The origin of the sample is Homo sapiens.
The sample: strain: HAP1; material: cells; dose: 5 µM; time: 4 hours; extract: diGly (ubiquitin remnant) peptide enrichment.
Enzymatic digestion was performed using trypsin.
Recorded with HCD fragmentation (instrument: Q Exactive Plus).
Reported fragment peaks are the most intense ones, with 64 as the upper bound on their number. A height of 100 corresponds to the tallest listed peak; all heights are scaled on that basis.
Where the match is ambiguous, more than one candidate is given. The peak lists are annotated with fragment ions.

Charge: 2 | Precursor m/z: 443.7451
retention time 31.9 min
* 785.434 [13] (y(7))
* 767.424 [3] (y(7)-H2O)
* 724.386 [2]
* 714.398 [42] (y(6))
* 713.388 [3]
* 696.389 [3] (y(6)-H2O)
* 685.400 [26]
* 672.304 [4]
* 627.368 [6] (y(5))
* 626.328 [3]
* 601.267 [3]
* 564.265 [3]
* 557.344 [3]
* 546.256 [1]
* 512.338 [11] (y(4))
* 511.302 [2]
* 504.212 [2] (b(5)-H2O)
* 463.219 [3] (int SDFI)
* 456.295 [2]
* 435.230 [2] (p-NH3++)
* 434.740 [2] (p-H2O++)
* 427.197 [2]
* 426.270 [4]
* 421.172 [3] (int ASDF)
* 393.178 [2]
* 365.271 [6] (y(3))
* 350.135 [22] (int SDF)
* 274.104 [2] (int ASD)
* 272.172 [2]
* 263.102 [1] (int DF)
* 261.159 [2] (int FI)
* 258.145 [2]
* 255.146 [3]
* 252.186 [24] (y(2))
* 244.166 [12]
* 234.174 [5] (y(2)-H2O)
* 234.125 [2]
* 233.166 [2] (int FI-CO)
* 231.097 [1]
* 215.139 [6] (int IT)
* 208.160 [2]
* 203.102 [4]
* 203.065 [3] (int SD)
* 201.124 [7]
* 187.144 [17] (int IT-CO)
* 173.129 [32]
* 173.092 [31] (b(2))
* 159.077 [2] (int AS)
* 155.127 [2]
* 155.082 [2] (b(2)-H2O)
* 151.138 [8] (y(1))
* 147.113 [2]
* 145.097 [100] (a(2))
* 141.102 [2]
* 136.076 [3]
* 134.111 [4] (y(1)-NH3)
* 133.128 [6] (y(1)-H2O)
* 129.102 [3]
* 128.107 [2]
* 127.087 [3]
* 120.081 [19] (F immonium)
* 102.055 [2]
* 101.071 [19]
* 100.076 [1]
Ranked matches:
1. TASDFITK[+4.0251], confident
Mass error: +1.2 ppm
Matched intensity: 68%
Cleavages seen: 7 of 7
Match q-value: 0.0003
Organism: Homo sapiens
Order not shown by the fragments: none